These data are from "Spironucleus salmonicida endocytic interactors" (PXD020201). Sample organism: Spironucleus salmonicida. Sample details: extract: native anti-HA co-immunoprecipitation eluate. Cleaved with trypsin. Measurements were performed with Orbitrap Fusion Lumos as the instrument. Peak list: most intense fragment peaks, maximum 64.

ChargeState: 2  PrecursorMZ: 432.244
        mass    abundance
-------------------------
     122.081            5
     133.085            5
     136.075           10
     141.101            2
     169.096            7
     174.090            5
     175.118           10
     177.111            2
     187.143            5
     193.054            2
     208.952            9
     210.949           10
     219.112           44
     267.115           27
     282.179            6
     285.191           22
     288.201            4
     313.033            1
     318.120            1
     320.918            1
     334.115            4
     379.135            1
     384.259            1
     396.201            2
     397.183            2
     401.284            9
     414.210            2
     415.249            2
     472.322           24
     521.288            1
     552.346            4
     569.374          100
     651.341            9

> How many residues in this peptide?
Length: 7 residues.

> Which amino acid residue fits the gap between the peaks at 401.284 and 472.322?
The gap equals 71.038 and corresponds to alanine (A), which has a residue mass of 71.037.

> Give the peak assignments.
y1 175.118, y2 288.201, y3 401.284, y4 472.322, y5 569.374, y5^2 285.191, y3-NH3 384.259, y5-NH3 552.346, a2 267.115, internal PA-CO 141.101, internal PA 169.096, internal PAI 282.179, imm Y 136.075

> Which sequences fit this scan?
YMPAILR
Posterior probability: 99%

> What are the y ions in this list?
y1, y2, y3, y4 and y5.

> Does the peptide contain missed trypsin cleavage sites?
None.

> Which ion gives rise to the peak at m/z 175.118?
m/z 175.118 is due to y1, that is, the last residue (R), charge 1+.

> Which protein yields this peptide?
Elongation factor 1-gamma (SS50377_14411, V6LQ48), residues 48 to 54.